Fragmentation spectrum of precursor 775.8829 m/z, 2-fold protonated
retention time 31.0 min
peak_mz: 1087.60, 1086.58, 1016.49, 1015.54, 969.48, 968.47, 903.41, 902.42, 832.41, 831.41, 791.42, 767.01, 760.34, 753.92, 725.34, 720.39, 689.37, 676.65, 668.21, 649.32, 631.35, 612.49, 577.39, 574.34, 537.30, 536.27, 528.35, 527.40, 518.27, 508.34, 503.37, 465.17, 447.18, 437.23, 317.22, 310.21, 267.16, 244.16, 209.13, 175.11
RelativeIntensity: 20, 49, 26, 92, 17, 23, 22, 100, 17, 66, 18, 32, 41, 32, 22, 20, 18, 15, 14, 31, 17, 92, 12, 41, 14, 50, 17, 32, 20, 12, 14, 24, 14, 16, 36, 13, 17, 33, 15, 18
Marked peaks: 175.11 -> y1 | 317.22 -> y3 | 503.37 -> y5 | 574.34 -> y6 | 689.37 -> y7 | 760.34 -> y8 | 831.41 -> y9 | 902.42 -> y10 | 1015.54 -> y11 | 1086.58 -> y12 | 612.49 -> y13²⁺ | 725.34 -> y15²⁺ | 465.17 -> b4 | 536.27 -> b5 | 649.32 -> b6 | 720.39 -> b7 | 791.42 -> b8 | 310.21 -> b3-H2O | 447.18 -> b4-H2O | 518.27 -> b5-H2O | 631.35 -> b6-H2O | 437.23 -> a4 | 508.34 -> y11²⁺ or a5 | 767.01 -> precursor-H2O²⁺ | 537.30 -> b5 M+1 | 832.41 -> y9 M+1 | 903.41 -> y10 M+1 | 1016.49 -> y11 M+1 | 1087.60 -> y12 M+1
Call: TPEHALAAADAADAAR - secure
Modified residues: none
Formula: C64H103N21O24
Theoretical neutral mass: 1549.7485 Da
Error: +1.8 ppm
Cleavages seen: 12 of 15
Protein match: Glutamyl-tRNA(Gln) amidotransferase subunit A (gatA, A0A7Y7UPF2)

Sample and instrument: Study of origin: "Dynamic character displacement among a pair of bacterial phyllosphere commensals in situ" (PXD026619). The study covers Rhizobium sp. Leaf68 and Sphingomonas sp. Leaf257. Enzyme: trypsin. Acquired on Orbitrap Fusion with HCD. Fragment tolerance: 0.5 m/z.